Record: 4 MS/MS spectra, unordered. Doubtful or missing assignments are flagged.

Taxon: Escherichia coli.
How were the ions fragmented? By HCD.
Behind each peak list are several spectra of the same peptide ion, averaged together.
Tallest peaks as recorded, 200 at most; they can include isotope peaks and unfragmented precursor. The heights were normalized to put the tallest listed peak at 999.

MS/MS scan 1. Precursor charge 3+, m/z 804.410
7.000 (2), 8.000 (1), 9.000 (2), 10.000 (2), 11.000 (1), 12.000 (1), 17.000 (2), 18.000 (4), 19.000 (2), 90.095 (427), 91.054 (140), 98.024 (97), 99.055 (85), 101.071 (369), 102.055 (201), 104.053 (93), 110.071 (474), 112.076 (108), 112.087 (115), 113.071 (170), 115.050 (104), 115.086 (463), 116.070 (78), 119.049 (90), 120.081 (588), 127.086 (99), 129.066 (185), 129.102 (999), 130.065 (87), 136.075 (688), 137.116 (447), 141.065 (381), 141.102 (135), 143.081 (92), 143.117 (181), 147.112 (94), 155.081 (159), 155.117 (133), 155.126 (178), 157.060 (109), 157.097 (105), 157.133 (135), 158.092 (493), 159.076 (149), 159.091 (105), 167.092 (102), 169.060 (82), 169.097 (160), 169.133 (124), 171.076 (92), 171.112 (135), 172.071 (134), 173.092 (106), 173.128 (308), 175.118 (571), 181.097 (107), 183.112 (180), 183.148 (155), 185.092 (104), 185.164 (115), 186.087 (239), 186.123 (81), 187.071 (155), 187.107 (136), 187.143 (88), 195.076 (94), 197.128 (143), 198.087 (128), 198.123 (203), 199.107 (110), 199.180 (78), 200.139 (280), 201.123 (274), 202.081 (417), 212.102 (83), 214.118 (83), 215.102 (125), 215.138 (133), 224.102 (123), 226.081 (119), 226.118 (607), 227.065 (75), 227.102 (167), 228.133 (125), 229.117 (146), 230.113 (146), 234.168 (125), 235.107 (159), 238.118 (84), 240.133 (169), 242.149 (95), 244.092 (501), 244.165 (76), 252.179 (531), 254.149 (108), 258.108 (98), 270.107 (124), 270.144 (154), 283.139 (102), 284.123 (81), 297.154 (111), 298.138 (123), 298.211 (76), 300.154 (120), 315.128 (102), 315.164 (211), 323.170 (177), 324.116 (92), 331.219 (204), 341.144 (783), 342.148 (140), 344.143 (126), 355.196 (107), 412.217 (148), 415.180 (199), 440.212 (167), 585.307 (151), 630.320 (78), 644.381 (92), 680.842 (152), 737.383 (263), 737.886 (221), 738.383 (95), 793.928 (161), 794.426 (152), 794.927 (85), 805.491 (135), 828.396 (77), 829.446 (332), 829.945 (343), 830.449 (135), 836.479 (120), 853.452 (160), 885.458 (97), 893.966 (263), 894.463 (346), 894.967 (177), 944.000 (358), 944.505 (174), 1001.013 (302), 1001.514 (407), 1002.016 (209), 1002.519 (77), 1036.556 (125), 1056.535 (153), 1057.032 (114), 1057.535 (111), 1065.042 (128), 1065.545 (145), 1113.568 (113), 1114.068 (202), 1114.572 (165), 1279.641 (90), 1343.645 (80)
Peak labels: 175.12: y1, 331.22: y2, 644.38: y5, 630.32: y11++, 680.84: y12++, 737.38: y13++, 793.93: y14++, 829.45: y15++, 893.97: y16++, 1001.01: y18++, 1065.04: y19++, 1113.57: y20++, 186.09: b2, 283.14: b3, 853.45: y7-NH3, 1343.65: y12-NH3, 885.46: y16-NH3++, 1056.54: y19-NH3++, 169.06: b2-NH3, 158.09: a2, 101.07: Q immonium, 102.06: E immonium, 112.09: R-NH3 immonium, 737.89: y13++ isotope, 738.38: y13++ 2nd isotope, 794.43: y14++ isotope, 794.93: y14++ 2nd isotope, 829.95: y15++ isotope, 830.45: y15++ 2nd isotope, 894.46: y16++ isotope, 894.97: y16++ 2nd isotope, 1001.51: y18++ isotope, 1002.02: y18++ 2nd isotope, 1002.52: y18++ 3rd isotope, 1057.03: y19-NH3++ isotope, 1057.54: y19-NH3++ 2nd isotope, 1065.55: y19++ isotope, 1114.07: y20++ isotope, 1114.57: y20++ 2nd isotope
ID: NAPQDVEAILTNTSSPEIAERR - 90%
Theoretical neutral mass: 2410.2088 Da

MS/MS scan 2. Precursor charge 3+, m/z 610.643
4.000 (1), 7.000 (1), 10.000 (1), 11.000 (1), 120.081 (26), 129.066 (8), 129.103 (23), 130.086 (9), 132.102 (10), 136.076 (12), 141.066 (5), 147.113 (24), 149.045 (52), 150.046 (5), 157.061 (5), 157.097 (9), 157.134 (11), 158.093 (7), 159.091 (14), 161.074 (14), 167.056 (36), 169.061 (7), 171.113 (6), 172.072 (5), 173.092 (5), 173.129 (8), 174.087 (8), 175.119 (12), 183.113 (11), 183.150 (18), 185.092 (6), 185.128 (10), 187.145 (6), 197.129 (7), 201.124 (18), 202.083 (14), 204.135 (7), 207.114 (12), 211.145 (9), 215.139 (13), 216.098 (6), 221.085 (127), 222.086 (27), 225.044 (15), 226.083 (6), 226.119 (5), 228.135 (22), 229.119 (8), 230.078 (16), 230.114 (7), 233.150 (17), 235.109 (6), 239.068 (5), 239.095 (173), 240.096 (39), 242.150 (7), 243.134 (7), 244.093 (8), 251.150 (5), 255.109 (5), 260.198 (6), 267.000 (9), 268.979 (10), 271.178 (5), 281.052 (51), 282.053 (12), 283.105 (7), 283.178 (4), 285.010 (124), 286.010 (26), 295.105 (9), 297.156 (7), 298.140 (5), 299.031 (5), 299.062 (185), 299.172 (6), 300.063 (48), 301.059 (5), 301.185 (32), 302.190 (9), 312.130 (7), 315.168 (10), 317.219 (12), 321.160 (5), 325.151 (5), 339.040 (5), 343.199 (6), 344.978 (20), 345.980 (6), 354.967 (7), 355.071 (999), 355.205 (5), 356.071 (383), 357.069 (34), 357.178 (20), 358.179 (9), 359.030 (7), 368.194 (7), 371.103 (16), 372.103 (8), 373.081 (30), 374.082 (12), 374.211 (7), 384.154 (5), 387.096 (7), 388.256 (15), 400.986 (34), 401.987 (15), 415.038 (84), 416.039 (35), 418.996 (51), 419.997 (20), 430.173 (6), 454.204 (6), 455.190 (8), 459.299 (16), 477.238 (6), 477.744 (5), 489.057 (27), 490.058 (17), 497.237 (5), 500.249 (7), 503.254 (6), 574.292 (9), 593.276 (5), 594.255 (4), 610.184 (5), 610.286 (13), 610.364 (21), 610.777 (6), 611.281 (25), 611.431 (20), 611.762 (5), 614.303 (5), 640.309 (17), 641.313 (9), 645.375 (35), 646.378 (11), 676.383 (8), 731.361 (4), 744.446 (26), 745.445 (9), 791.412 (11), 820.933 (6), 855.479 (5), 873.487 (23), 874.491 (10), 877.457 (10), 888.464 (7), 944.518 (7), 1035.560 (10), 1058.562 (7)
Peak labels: 147.11: y1, 260.20: y2, 317.22: y3, 388.26: y4, 459.30: y5, 645.38: y6, 744.45: y7, 873.49: y8, 944.52: y9, 1058.56: y10, 202.08: b2, 315.17: b3, 500.25: b5, 129.10: y1-H2O, 130.09: y1-NH3, 855.48: y8-H2O, 297.16: b3-H2O, 298.14: b3-NH3, 174.09: a2, 159.09: W immonium, 646.38: y6 isotope, 745.45: y7 isotope, 874.49: y8 isotope
ID: NSLNASGQNAEVWAAGLK - 90%
Theoretical neutral mass: 1828.9068 Da

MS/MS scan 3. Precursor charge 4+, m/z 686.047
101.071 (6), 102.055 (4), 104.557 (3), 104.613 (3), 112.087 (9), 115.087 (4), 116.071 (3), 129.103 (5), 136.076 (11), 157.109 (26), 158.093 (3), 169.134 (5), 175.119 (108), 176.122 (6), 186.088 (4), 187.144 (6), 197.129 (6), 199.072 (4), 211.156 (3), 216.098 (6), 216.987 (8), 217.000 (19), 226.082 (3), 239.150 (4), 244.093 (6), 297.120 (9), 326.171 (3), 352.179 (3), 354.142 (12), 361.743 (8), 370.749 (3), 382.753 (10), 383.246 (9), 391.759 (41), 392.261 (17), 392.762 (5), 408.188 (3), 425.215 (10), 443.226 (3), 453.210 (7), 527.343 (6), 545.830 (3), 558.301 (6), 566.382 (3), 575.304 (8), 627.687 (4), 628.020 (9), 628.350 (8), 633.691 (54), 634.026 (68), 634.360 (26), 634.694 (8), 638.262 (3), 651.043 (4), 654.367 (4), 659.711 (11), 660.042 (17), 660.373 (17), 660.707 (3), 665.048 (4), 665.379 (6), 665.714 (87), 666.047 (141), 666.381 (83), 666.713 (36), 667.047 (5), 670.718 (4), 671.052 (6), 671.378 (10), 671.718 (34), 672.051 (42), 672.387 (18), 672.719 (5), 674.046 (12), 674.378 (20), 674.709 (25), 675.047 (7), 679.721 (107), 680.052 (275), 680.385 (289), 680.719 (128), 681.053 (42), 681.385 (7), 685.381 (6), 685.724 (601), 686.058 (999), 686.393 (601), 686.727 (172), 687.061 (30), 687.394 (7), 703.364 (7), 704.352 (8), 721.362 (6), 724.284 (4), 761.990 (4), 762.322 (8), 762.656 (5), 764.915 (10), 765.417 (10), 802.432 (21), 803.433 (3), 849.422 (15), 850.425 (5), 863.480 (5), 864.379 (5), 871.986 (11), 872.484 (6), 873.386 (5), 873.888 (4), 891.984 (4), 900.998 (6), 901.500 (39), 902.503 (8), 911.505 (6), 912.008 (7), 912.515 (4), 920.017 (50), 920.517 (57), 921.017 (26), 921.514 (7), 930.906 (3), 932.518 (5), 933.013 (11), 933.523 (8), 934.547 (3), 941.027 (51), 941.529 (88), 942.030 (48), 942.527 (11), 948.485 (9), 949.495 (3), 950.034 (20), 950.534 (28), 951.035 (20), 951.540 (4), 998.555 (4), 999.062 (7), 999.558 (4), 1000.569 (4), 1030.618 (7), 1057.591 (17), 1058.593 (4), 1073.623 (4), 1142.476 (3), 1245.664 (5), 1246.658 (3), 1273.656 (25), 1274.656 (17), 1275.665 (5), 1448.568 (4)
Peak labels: 175.12: y1, 704.35: y6, 864.38: y7, 638.26: y11++, 724.28: y13++, 873.39: y16++, 1142.48: y20++, 761.99: y20+++, 244.09: b2, 157.11: y1-H2O, 158.09: y1-NH3, 226.08: b2-H2O, 216.10: a2, 102.06: E immonium, 112.09: R-NH3 immonium, 136.08: Y immonium, 176.12: y1 isotope, 762.32: y20+++ isotope, 762.66: y20+++ 2nd isotope, 873.89: y16++ isotope
ID: NETLTC[Carbamidomethyl]YNGIKGDGC[Carbamidomethyl]GHC[Carbamidomethyl]AAC[Carbamidomethyl]NLR - 90%
Theoretical neutral mass: 2740.1574 Da

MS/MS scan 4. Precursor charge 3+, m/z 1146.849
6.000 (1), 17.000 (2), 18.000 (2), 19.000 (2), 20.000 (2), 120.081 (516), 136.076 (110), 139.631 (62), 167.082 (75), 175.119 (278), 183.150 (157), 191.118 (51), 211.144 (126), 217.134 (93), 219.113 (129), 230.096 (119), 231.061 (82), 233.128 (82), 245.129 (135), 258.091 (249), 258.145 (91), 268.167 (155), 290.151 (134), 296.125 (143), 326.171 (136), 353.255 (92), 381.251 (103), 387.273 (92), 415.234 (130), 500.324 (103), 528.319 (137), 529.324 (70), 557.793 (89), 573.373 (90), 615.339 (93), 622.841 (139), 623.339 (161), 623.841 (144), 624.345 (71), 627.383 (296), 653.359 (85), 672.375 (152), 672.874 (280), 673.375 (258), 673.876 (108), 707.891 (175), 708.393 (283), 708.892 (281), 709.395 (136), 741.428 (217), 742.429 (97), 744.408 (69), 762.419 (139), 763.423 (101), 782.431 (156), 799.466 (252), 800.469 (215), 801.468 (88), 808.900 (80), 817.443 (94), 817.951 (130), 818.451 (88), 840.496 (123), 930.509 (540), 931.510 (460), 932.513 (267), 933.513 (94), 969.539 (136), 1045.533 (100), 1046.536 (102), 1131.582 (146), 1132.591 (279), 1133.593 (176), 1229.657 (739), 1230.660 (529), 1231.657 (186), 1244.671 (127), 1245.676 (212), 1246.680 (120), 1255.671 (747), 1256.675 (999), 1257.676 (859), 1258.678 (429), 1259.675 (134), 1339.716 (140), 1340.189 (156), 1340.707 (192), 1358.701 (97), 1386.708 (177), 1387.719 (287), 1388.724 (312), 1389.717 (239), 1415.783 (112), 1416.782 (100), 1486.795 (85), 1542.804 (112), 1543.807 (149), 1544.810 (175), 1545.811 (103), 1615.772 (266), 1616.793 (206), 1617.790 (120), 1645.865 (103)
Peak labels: 175.12: y1, 627.38: y5, 741.43: y6, 840.50: y7, 969.54: y8, 1132.59: y9, 1229.66: y10, 615.34: y10++, 1358.70: y11, 1615.77: y13, 231.06: b2, 557.79: y9-H2O++, 120.08: F immonium, 136.08: Y immonium, 742.43: y6 isotope, 1133.59: y9 isotope, 1230.66: y10 isotope, 1231.66: y10 2nd isotope, 1616.79: y13 isotope, 1617.79: y13 2nd isotope
ID: N[Deamidated]DLSYAGNFLNMM[Oxidation]FSTPC[Carbamidomethyl]EPYEVNPILER - 40%; N[Deamidated]DLSYAGNFLNM[Oxidation]MFSTPC[Carbamidomethyl]EPYEVNPILER - 35%; NDLSYAGNFLN[Deamidated]M[Oxidation]MFSTPC[Carbamidomethyl]EPYEVNPILER - 5%; NDLSYAGN[Deamidated]FLNM[Oxidation]MFSTPC[Carbamidomethyl]EPYEVNPILER - 5%